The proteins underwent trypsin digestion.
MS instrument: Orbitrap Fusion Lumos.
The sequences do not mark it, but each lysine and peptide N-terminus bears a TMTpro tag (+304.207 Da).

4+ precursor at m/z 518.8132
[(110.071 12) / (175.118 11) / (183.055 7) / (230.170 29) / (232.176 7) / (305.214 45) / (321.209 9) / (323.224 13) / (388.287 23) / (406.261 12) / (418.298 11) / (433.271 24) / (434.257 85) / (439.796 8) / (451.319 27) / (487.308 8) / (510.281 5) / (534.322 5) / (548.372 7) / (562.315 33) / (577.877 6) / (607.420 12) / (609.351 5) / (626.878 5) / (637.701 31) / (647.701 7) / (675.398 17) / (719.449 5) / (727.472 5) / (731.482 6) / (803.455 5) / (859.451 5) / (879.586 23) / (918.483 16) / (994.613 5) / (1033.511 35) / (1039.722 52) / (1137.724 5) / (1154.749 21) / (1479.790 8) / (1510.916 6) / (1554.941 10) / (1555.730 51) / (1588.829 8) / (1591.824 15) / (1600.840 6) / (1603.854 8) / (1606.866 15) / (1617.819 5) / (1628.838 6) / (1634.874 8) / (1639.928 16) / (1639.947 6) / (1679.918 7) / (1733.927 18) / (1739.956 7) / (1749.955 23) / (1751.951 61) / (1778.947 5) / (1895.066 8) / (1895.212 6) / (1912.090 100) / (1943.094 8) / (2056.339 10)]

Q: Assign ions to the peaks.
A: y1 = 451.319, y2 = 607.420, y3 = 1039.722, y4 = 1154.749, y4²⁺ = 577.877, y7 = 1510.916, y8 = 1639.947, b1 = 433.271, b2 = 562.315, b3 = 675.398, b4 = 803.455, b5 = 918.483, b6 = 1033.511, y4-NH3 = 1137.724, y5-NH3²⁺ = 626.878, a2 = 534.322, whole tag = 305.214

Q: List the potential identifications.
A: QELQDDKRK
ID confidence: 99%

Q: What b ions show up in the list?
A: b1, b2, b3, b4, b5 and b6.

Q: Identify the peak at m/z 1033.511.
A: The signal at m/z 1033.511 corresponds to b6, namely the first 6 residues (QELQDD), charge 1+.

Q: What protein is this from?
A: Nucleoprotein TPR (Tpr, F6ZDS4), residues 1090 to 1098.

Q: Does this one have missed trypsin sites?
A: Yes: after K7 and R8 (2 in all).